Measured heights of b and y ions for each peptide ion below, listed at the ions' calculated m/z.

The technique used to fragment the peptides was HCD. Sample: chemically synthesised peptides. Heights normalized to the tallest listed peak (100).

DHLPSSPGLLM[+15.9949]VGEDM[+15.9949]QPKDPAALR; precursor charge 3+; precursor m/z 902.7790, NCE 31
175.119 7.0 y(1)
253.093 100.0 b(2)
288.203 2.0 y(2)
359.240 1.0 y(3)
366.177 65.0 b(3)
434.256 2.0 y(8)^2+
452.730 1.0 b(9)^2+
527.330 68.0 y(5)
571.803 2.0 y(10)^2+
637.294 1.0 b(6)
642.357 5.0 y(6)
722.348 2.0 y(13)^2+
771.883 2.0 y(14)^2+
845.400 2.0 y(15)^2+
867.505 14.0 y(8)
901.942 1.0 y(16)^2+
904.452 2.0 b(9)
995.563 2.0 y(9)
1017.536 2.0 b(10)
1035.522 8.0 y(19)^2+
1079.038 1.0 y(20)^2+
1122.554 1.0 y(21)^2+
1142.599 3.0 y(10)
1164.572 1.0 b(11)
1171.080 11.0 y(22)^2+
1257.626 1.0 y(11)
1443.690 5.0 y(13)
1542.758 2.0 y(14)

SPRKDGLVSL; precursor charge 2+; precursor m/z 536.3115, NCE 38
132.102 44.0 y(1)
185.092 4.0 b(2)
219.134 88.0 y(2)
292.661 2.0 b(5)^2+
318.202 1.0 y(3)
321.172 4.0 b(6)^2+
341.193 9.0 b(3)
377.714 33.0 b(7)^2+
427.248 16.0 b(8)^2+
469.288 8.0 b(4)
470.764 7.0 b(9)^2+
584.315 33.0 b(5)
641.337 34.0 b(6)
754.421 100.0 b(7)
853.489 31.0 b(8)
940.521 5.0 b(9)

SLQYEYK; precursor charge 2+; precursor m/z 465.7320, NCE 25
147.113 5.0 y(1)
201.123 41.0 b(2)
310.176 19.0 y(2)
329.182 7.0 b(3)
365.674 10.0 y(5)^2+
422.216 8.0 y(6)^2+
439.219 6.0 y(3)
492.245 1.0 b(4)
602.282 44.0 y(4)
730.341 100.0 y(5)
843.425 3.0 y(6)

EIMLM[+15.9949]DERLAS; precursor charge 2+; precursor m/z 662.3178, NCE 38
106.050 7.0 y(1)
177.087 8.0 y(2)
243.134 76.0 b(2)
374.174 14.0 b(3)
446.272 19.0 y(4)
475.734 3.0 y(8)^2+
575.315 100.0 y(5)
690.342 51.0 y(6)
837.377 49.0 y(7)
950.461 28.0 y(8)
1081.502 19.0 y(9)

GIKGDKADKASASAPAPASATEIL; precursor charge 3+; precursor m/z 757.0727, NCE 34
132.102 21.0 y(1)
171.113 6.0 b(2)
245.186 28.0 y(2)
299.208 2.0 b(3)
356.229 3.0 b(4)
471.256 11.0 b(5)
492.777 3.0 b(10)^2+
571.812 8.0 b(12)^2+
615.328 5.0 b(13)^2+
650.846 20.0 b(14)^2+
670.388 4.0 b(7)
699.373 12.0 b(15)^2+
734.891 100.0 b(16)^2+
783.418 7.0 b(17)^2+
785.415 9.0 b(8)
818.936 32.0 b(18)^2+
862.452 12.0 b(19)^2+
897.971 15.0 b(20)^2+
948.495 8.0 b(21)^2+
1013.016 16.0 b(22)^2+
1142.616 6.0 b(12)
1229.648 3.0 b(13)
1300.686 13.0 b(14)
1468.775 8.0 b(16)

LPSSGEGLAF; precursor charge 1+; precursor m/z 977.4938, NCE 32
166.086 4.0 y(1)
211.144 28.0 b(2)
237.123 12.0 y(2)
298.176 15.0 b(3)
350.207 2.0 y(3)
385.208 13.0 b(4)
407.229 2.0 y(4)
442.230 12.0 b(5)
536.271 2.0 y(5)
571.272 37.0 b(6)
593.293 3.0 y(6)
628.294 100.0 b(7)
680.325 5.0 y(7)
741.378 41.0 b(8)
812.415 22.0 b(9)
864.410 32.0 y(9)

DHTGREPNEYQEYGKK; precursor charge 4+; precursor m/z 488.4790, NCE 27
147.113 5.6 y(1)
248.150 13.3 y(4)^2+
253.093 31.1 b(2)
275.208 2.2 y(2)
312.671 2.2 y(5)^2+
332.229 23.3 y(3)
346.153 2.2 b(9)^3+
348.657 3.3 b(6)^2+
354.141 4.4 b(3)
376.701 2.2 y(6)^2+
443.194 2.2 b(11)^3+
454.204 16.7 b(8)^2+
458.232 5.6 y(7)^2+
486.208 1.1 b(12)^3+
495.293 47.8 y(4)
518.726 100.0 b(9)^2+
533.258 6.7 y(13)^3+
566.941 26.7 y(14)^3+
600.257 44.4 b(10)^2+
602.268 3.3 b(15)^3+
624.335 40.0 y(5)
628.301 2.2 y(10)^2+
664.287 21.1 b(11)^2+
696.306 2.2 b(6)
728.808 15.6 b(12)^2+
752.394 12.2 y(6)
915.457 2.2 y(7)
1036.444 4.4 b(9)
1199.508 1.1 b(10)

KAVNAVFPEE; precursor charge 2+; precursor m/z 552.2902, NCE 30
148.060 34.0 y(1)
200.139 2.0 b(2)
277.103 9.0 y(2)
292.182 2.0 b(6)^2+
299.208 4.0 b(3)
365.716 6.0 b(7)^2+
374.156 100.0 y(3)
413.251 3.0 b(4)
414.242 2.0 b(8)^2+
484.288 10.0 b(5)
521.224 21.0 y(4)
583.356 32.0 b(6)
730.425 99.0 b(7)
827.477 4.0 b(8)
956.520 17.0 b(9)

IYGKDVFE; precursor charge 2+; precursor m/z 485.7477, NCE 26
148.060 21.0 y(1)
277.155 17.0 b(2)
295.129 10.0 y(2)
429.206 2.0 y(7)^2+
577.298 1.0 b(5)
637.319 4.0 y(5)
676.366 11.0 b(6)
694.341 100.0 y(6)
823.435 11.0 b(7)
857.404 82.0 y(7)

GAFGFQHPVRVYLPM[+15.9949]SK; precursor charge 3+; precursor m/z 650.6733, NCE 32
129.066 16.0 b(2)
147.113 16.0 y(1)
234.145 31.0 y(2)
276.134 24.0 b(3)
333.156 26.0 b(4)
381.180 5.0 y(3)
478.233 71.0 y(4)
480.224 11.0 b(5)
505.279 5.0 y(8)^2+
549.286 9.0 b(10)^2+
554.813 4.0 y(9)^2+
591.317 9.0 y(5)
598.820 6.0 b(11)^2+
603.339 92.0 y(10)^2+
671.869 70.0 y(11)^2+
680.352 8.0 b(12)^2+
735.898 31.0 y(12)^2+
736.893 9.0 b(13)^2+
745.342 13.0 b(7)
754.380 5.0 y(6)
785.420 4.0 b(14)^2+
809.432 28.0 y(13)^2+
837.943 100.0 y(14)^2+
853.449 3.0 y(7)
858.938 2.0 b(15)^2+
911.477 28.0 y(15)^2+
1009.550 2.0 y(8)
1205.671 23.0 y(10)
1342.730 3.0 y(11)
1472.780 3.0 b(13)

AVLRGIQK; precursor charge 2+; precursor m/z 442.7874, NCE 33
147.113 100.0 y(1)
171.113 49.0 b(2)
275.171 11.0 y(2)
284.197 4.0 b(3)
301.193 22.0 y(5)^2+
357.735 8.0 y(6)^2+
407.269 18.0 y(7)^2+
440.298 15.0 b(4)
445.277 6.0 y(4)
497.319 25.0 b(5)
601.378 14.0 y(5)
610.404 99.0 b(6)
714.462 73.0 y(6)
738.462 73.0 b(7)
813.531 12.0 y(7)